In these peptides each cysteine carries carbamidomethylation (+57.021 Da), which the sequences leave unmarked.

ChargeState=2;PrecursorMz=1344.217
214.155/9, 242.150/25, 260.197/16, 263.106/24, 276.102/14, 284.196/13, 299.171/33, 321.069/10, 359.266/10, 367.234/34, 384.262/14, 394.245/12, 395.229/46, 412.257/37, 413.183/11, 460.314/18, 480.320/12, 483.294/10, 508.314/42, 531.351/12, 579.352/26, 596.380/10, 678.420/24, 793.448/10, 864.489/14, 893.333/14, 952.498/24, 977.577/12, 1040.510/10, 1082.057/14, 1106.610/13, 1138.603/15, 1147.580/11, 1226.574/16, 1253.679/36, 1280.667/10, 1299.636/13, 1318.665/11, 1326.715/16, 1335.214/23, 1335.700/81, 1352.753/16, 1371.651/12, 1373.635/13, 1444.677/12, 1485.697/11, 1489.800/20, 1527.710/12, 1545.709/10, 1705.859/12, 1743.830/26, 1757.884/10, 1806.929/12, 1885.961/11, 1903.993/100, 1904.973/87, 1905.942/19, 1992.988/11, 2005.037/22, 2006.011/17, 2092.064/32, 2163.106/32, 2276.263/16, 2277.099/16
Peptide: QLGIIASTPTSEHVFELADFATVLK, probability 99%
Modified residues: none; Molecular formula: C123H195N29O38; Theoretical neutral mass: 2686.4218 Da
Peak annotations: 214.16 a2, 242.15 b2, 260.20 y2, 284.20 int. LGI, 299.17 b3, 359.27 y3, 384.26 a4, 394.25 b4-H2O, 395.23 b4-NH3, 412.26 b4, 460.31 y4, 508.31 b5-NH3, 531.35 y5, 579.35 b6-NH3, 596.38 b6, 678.42 y6, 793.45 y7, 864.49 y8, 952.50 y17²⁺, 977.58 y9, 1082.06 y20²⁺, 1106.61 y10, 1138.60 y21²⁺, 1253.68 y11, 1318.67 b13-NH3, 1335.21 parent-H2O²⁺, 1335.70 b13, 1352.75 y12, 1489.80 y13, 1806.93 y16, 1885.96 y17-H2O, 1903.99 y17, 1992.99 b19-NH3, 2005.04 y18, 2092.06 y19, 2163.11 y20

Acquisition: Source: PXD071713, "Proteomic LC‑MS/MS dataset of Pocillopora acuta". Sampled organism(s): Pocillopora acuta. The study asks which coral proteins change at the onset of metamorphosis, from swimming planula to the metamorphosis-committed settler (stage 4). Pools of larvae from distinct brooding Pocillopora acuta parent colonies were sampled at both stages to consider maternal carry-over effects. Sample conditions: material: whole larvae (pool of 10); time: planula larva. The protein sample was treated with trypsin for digestion. The instrument was Q Exactive HF, and the fragmentation method was HCD.